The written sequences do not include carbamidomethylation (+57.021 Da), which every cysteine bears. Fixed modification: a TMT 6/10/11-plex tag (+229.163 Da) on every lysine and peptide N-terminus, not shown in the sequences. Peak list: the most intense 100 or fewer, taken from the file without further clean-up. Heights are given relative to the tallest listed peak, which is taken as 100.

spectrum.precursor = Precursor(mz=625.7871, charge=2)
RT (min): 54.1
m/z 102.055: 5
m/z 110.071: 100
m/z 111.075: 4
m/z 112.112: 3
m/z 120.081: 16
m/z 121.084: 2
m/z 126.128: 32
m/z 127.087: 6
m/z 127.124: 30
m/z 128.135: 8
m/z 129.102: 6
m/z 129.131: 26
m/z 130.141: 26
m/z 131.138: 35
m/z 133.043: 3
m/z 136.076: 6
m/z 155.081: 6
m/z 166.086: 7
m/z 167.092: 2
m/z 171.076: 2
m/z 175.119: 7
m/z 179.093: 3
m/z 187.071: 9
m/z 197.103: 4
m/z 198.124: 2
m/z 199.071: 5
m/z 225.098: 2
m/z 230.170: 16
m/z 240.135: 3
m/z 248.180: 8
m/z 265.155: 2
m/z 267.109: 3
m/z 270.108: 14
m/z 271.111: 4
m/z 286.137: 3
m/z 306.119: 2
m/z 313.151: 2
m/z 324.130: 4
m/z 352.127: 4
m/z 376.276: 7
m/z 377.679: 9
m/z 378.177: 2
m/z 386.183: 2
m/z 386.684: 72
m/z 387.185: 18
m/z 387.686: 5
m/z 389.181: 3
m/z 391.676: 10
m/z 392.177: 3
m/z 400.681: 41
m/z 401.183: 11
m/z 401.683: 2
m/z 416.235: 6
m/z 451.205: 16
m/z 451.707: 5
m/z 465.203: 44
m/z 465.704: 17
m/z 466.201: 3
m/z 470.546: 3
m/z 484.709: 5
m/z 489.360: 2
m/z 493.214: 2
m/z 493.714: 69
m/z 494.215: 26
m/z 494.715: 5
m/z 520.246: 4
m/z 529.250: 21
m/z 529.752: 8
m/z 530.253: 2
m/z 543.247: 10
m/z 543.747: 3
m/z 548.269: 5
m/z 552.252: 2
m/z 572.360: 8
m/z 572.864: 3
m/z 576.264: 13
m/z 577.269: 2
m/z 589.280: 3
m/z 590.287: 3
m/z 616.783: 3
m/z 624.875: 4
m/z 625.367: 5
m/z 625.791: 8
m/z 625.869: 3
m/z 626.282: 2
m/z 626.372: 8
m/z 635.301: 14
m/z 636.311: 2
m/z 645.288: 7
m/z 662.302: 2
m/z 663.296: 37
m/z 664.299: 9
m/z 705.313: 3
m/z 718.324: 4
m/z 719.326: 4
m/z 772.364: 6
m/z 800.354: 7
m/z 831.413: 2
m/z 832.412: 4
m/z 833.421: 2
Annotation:
166.09 → y1+
265.16 → y2+
416.24 → b2+
576.26 → b3+
663.30 → b4+
800.35 → b5+
400.68 → b5++
465.20 → b6++
493.71 → b7++
543.25 → b8++
645.29 → b4-H2O+
391.68 → b5-H2O++
484.71 → b7-H2O++
548.27 → a3+
635.30 → a4+
772.36 → a5+
616.78 → precursor-H2O++
625.79 → precursor++
187.07 → internal EG
197.10 → internal SH-CO
225.10 → internal SH
267.11 → internal HE
306.12 → internal HEG-H2O
324.13 → internal HEG
102.06 → E immonium
110.07 → H immonium
120.08 → F immonium
133.04 → C(cam) immonium
230.17 → whole tag
126.13 → tag reporter
127.12 → tag reporter
128.14 → tag reporter
129.13 → tag reporter
130.14 → tag reporter
131.14 → tag reporter
111.08 → H immonium 13C
121.08 → F immonium 13C
392.18 → b5-H2O++ 13C
401.18 → b5++ 13C
401.68 → b5++ 13C2
465.70 → b6++ 13C
494.22 → b7++ 13C
494.72 → b7++ 13C2
543.75 → b8++ 13C
577.27 → b3+ 13C
664.30 → b4+ 13C
Top hit: GECSHEGVF, almost certain, 99%
Mods: only the fixed ones
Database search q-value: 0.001
Order taken from the database: G1-E2

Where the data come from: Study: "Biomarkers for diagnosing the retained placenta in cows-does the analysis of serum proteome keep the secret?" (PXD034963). Biological source: Bos taurus. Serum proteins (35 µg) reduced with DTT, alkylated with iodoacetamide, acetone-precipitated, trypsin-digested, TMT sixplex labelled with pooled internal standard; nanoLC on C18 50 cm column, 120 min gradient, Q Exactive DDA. Sample conditions: material: serum; time: 12-24 h after calving; mixed groups: retained placenta and physiologic puerperium samples plus pooled internal standard. Digestion of the proteins employed trypsin. The peptides were measured on Q Exactive.